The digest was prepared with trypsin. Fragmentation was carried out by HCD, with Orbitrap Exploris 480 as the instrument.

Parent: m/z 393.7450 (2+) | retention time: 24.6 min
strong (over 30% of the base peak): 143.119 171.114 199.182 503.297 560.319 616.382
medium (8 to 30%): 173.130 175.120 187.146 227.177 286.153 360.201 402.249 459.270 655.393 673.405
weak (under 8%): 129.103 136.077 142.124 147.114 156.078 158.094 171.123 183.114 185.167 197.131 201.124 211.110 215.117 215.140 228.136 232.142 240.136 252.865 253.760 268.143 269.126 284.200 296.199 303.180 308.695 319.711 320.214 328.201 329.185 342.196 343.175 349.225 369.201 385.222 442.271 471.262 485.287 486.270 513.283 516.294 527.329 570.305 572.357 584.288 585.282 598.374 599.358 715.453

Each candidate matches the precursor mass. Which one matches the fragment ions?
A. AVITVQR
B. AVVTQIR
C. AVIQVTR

AVITVQR (A). Matched b and y ions per candidate: 9 for A, 5 for B and 7 for C.

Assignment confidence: 0.98
Assigned peaks: [(143.12, "a2"), (158.09, "y1-17"), (171.11, "b2"), (173.13, "internal TV-28"), (175.12, "y1"), (183.11, "internal TV-18"), (187.15, "internal IT-28"), (197.13, "internal IT-18"), (201.12, "internal TV"), (215.14, "internal IT"), (228.14, "internal VQ"), (284.20, "b3"), (286.15, "y2-17"), (303.18, "y2"), (308.70, "y5^2"), (329.19, "internal TVQ"), (349.23, "y6-18^2"), (385.22, "y3-17"), (402.25, "y3"), (442.27, "internal ITVQ"), (485.29, "y4-18"), (486.27, "y4-17"), (503.30, "y4"), (598.37, "y5-18"), (599.36, "y5-17"), (616.38, "y5"), (715.45, "y6")]